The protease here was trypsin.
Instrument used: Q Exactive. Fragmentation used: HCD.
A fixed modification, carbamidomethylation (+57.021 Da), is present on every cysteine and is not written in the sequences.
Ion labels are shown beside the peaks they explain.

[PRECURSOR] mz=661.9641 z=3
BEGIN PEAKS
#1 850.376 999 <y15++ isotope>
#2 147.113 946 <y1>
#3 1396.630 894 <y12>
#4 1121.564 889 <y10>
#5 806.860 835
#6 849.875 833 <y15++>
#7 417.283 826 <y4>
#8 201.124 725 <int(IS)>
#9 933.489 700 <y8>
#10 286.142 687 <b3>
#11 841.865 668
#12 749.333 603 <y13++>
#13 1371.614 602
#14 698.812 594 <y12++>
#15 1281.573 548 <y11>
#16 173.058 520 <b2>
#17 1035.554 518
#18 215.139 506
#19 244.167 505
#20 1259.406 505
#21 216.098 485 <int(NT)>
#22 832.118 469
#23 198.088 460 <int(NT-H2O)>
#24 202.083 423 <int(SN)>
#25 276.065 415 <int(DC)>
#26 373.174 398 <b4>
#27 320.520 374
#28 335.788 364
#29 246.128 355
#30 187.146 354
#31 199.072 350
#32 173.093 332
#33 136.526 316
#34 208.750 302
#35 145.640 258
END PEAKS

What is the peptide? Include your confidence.
GDISNTDCSTCIQDAAKK (99%)

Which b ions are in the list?
b2, b3 and b4.